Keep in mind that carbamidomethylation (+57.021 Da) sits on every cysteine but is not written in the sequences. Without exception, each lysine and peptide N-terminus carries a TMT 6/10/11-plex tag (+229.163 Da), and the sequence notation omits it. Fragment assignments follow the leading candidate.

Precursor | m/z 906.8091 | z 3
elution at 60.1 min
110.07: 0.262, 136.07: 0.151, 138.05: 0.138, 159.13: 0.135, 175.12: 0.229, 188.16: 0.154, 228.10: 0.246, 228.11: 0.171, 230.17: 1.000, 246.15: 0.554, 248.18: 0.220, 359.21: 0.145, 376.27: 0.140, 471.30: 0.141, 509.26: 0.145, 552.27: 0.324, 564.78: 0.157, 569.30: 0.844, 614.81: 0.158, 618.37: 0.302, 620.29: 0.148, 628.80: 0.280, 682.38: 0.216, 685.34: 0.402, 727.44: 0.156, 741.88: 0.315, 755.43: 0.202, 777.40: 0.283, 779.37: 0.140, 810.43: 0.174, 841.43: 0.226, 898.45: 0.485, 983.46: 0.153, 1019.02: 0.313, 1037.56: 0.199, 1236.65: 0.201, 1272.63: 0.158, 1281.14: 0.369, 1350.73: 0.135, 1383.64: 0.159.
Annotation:
175.12  y1 +R
246.15  y2 +A
569.30  y5 +PPE
682.38  y6 +L
810.43  y7 +Q
1037.56  y9 +NL
1236.65  y11 +AQ
359.21  b1 +E
564.78  b7 2+
628.80  b8 2+ +Q
685.34  b9 2+ +L
741.88  b10 2+ +L
777.40  b11 2+ +A
841.43  b12 2+ +Q
898.45  b13 2+ +N
1019.02  b15 2+ +LQ
228.11  y4-NH3 2+
552.27  y5-NH3
983.46  b6-NH3
620.29  b8-NH3 2+
230.17  cleaved tag
Best hit: EENNRQQQLLAQNLQLPPEAR, 99%
PTMs: only the fixed ones; Theoretical neutral mass: 2717.4412 Da; Error: -13.1 ppm; Explained intensity: 66%; Cleavages seen: 13 of 20; Protein match: Unconventional myosin-Va (Myo5a, Q99104); Protein positions: 1349-1369

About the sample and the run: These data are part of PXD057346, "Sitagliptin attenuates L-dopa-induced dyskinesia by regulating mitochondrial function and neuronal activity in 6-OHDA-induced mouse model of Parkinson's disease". Organism(s): Mus musculus. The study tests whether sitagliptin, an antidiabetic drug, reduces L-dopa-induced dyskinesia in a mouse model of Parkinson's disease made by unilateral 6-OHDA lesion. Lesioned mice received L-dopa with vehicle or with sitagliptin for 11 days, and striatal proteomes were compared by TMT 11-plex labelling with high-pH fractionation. Sample conditions: run type: fraction series; material: striatum; mixed conditions: vehicle + L-dopa and sitagliptin + L-dopa; fraction: fraction 11. Enzyme: trypsin. Fragmentation was carried out by HCD, with Orbitrap Exploris 240 as the instrument.